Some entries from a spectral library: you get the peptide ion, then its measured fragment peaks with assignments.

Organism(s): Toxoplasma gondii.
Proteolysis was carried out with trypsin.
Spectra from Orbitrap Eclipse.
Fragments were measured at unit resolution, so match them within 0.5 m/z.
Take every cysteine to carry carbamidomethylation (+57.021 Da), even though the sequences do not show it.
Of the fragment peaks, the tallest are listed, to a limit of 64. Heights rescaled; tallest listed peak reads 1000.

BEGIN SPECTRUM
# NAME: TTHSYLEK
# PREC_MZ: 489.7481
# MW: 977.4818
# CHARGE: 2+
84.02 (215)
86.09 (85) imm. L/I
102.01 (89)
110.07 (286) imm. H
112.06 (45)
129.07 (308) y1-H2O
130.09 (424) y1-NH3
131.11 (47)
143.08 (41)
147.15 (350) y1
157.13 (88)
159.05 (74)
175.15 (260) a2
185.17 (37) b2-H2O
203.13 (95) b2
225.14 (91)
239.14 (59)
240.18 (70)
251.12 (35)
258.20 (156) y2-H2O
259.10 (38)
276.24 (106) y2
278.13 (53)
296.22 (47)
304.17 (44)
322.21 (61) b3-H2O
340.14 (93) b3
364.30 (53)
379.84 (182) y6-H2O^2
388.82 (1000) y6^2
408.97 (50)
422.31 (37)
427.27 (50) b4
428.42 (123)
430.36 (84) y7-H2O^2
439.39 (291) y7^2
441.49 (71)
458.54 (95)
459.36 (44)
464.29 (58)
471.52 (38)
472.43 (64)
473.35 (39)
480.68 (83) p-H2O^2
481.39 (37)
501.32 (94)
552.37 (99) y4
562.21 (50)
572.32 (108) b5-H2O
590.29 (55) b5
602.38 (39)
612.38 (43)
630.33 (141)
631.32 (42)
639.42 (341) y5
640.42 (150) y5 13C
703.38 (69) b6
704.47 (36) b6 13C
758.45 (65) y6-H2O
776.47 (285) y6
777.50 (144) y6 13C
793.47 (47)
814.51 (34) b7-H2O
832.52 (35) b7
END SPECTRUM
Reliability: 0.99

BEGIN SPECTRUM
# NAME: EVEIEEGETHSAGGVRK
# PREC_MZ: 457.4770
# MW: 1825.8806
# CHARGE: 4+
110.16 (187) imm. H
129.09 (170)
130.10 (105)
183.12 (793)
184.08 (73)
187.15 (126)
195.15 (104)
197.12 (511)
201.17 (504) a2
211.13 (256) b2-H2O
213.15 (116)
215.12 (412)
225.12 (144)
229.14 (110) b2
231.15 (78)
239.14 (110)
241.15 (163)
243.14 (148)
244.15 (102)
258.86 (179) y5^2
340.19 (155) b3-H2O
342.19 (150)
358.23 (135) b3
366.95 (156)
383.77 (68)
397.49 (216)
404.09 (173)
406.45 (324) y8^2
407.23 (127)
425.29 (80)
435.12 (68)
441.16 (177)
447.11 (150)
447.91 (179)
485.81 (139)
512.51 (146)
516.38 (319) y5
517.37 (100) y5 13C
521.37 (90) y10^2
532.35 (83)
541.09 (385)
542.01 (109)
546.30 (150)
547.32 (67)
550.06 (1000) y11^2
550.93 (245)
587.49 (246) y6
588.41 (116) y6 13C
596.61 (198)
605.54 (433)
606.43 (163)
614.55 (472) y12^2
615.54 (164)
657.50 (66) y7-NH3
661.08 (229)
662.04 (79)
670.08 (458)
670.99 (100)
674.44 (630) y7
675.45 (228) y7 13C
679.07 (480) y13^2
679.89 (134)
811.56 (148) y8
812.53 (73) y8 13C
END SPECTRUM
Reliability: 0.99